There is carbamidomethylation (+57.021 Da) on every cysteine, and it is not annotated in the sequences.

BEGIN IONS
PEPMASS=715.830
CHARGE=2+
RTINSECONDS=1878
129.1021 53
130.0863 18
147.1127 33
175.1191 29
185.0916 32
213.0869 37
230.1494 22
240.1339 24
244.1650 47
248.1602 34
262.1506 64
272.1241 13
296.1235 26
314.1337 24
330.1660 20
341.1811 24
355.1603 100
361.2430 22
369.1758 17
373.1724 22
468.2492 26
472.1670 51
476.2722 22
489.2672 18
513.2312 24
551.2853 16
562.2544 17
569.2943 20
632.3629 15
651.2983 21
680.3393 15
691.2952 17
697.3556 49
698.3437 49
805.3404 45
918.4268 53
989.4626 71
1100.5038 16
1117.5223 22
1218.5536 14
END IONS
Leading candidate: DPTQALNEQGDSR (confidence 99%)
PTMs: none
Elemental formula: C56H91N19O25
Intensity explained: 38%
Backbone bonds with an ion: 9 of 12
Protein: WD repeat and FYVE domain-containing protein 3 (WDFY3, Q8IZQ1)
Species: Homo sapiens
Precursor neutral mass: 1429.645 Da
Ions assigned: 175.12 y1, 185.09 a2, 213.09 b2, 262.15 y2, 296.12 b3-H2O, 314.13 b3, 513.23 b5, 562.25 y5, 691.30 y6, 805.34 y7, 918.43 y8, 989.46 y9, 1100.50 y10-NH3, 1117.52 y10

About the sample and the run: This one is from Homo sapiens. Conditions of this sample: strain: VCaP; material: prostate cancer cell line. Protease for the digest: trypsin. The fragmentation method was HCD, and the measurements were made on Q Exactive Plus.